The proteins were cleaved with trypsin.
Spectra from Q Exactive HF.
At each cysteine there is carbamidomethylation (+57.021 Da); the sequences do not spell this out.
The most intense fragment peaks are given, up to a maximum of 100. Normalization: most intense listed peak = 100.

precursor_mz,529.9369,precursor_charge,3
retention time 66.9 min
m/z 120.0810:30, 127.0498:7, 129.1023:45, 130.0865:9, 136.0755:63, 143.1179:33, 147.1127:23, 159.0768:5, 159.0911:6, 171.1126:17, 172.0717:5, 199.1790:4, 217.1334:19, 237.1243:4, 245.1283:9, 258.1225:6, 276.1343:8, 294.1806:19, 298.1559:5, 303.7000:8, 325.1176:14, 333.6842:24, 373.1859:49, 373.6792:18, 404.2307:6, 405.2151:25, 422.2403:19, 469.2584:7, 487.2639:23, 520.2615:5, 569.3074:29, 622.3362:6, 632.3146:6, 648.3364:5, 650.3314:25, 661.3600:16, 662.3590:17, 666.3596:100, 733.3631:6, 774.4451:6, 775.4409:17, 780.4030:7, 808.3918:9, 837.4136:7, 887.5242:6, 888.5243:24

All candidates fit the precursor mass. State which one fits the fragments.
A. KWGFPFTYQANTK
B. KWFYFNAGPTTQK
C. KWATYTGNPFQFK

C, i.e. KWATYTGNPFQFK. Match counts for b and y ions: 1 for A, 1 for B and 10 for C.

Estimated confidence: almost certain, 99%
Assignments:
120.0810 imm. F
129.1023 y1-H2O
130.0865 y1-NH3
136.0755 imm. Y
147.1127 y1
159.0768 int. TG
159.0911 imm. W
172.0717 int. GN
217.1334 int. PF-CO
245.1283 int. PF
258.1225 int. WA
276.1343 int. FQ
294.1806 y2
298.1559 b2-NH3
333.6842 y5++
373.1859 int. PFQ
404.2307 y3-H2O
405.2151 y3-NH3
422.2403 y3
469.2584 b4-H2O
487.2639 b4
569.3074 y4
622.3362 a5
632.3146 b5-H2O
650.3314 b5
666.3596 y5
733.3631 b6-H2O
780.4030 y6
808.3918 b7